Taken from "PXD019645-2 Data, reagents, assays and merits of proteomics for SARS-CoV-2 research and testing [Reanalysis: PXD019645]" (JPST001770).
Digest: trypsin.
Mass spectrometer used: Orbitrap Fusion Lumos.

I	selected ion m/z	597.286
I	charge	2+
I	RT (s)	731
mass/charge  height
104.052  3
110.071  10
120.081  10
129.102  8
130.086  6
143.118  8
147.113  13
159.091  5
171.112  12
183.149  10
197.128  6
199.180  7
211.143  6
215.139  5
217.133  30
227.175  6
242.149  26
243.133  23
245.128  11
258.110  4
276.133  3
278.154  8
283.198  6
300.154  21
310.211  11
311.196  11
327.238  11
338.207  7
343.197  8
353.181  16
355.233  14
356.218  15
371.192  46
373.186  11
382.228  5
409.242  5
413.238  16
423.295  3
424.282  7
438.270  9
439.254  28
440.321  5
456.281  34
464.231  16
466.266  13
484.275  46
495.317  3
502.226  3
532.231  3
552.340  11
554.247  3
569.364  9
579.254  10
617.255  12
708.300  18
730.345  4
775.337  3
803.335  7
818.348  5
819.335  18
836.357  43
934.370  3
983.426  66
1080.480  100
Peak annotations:
* 147.11 = y1 +K
* 278.15 = y2 +M
* 464.23 = y3 +W
* 579.25 = y4 +D
* 708.30 = y5 +E
* 836.36 = y6 +Q
* 983.43 = y7 +F
* 1080.48 = y8 +P
* 211.14 = b2 +IP
* 730.35 = b6
* 129.10 = y1-H2O
* 130.09 = y1-NH3
* 818.35 = y6-H2O
* 819.34 = y6-NH3
* 532.23 = y8-NH3++
* 183.15 = a2
* 373.19 = int PFQ
* 502.23 = int PFQE
* 617.26 = int PFQED
* 803.34 = int PFQEDW
* 104.05 = imm M
* 120.08 = imm F
* 159.09 = imm W
Candidate sequences:
* IPFQEDWMK (99%)
Formula: C56H80N12O15S; Calculated mass: 1192.5587 Da; Neutral mass: 1192.557 Da; Order not shown by the fragments: none